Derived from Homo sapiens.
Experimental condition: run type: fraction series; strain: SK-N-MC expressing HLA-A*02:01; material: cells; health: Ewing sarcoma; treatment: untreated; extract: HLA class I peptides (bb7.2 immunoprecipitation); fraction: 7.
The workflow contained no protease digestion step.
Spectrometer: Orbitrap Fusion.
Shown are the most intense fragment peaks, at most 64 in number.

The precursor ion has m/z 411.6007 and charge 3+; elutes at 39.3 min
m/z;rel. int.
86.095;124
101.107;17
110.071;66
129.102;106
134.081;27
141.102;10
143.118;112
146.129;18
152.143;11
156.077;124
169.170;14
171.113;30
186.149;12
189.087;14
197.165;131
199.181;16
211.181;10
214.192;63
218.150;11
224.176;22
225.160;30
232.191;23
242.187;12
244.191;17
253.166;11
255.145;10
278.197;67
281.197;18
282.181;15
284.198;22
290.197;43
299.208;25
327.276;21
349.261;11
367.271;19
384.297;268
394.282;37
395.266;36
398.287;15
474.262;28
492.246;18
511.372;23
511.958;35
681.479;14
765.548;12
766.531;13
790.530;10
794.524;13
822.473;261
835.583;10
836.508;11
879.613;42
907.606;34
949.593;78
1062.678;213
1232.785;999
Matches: {"GLIIRKPVTVH": "confident"}
Elemental formula: C57H101N17O13; Calculated mass: 1231.7765 Da; Precursor error: +3.1 ppm; Share of listed intensity explained: 54%; Backbone bonds with an ion: 6 of 10; Protein match: Large ribosomal subunit protein eL19 (RPL19, P84098); Order taken from the database: G1-L2, R5-K6, P7-T9
Matched peaks:
imm L/I: 86.095
imm K: 101.107
imm H: 110.071
a2: 143.118
y1: 156.077
b2: 171.113
y2: 255.145
b3: 284.198
int. IRK: 398.287
int. IIRK: 511.372
b6: 681.479
y7: 836.508
y8: 949.593
y9: 1062.678
precursor: 1232.785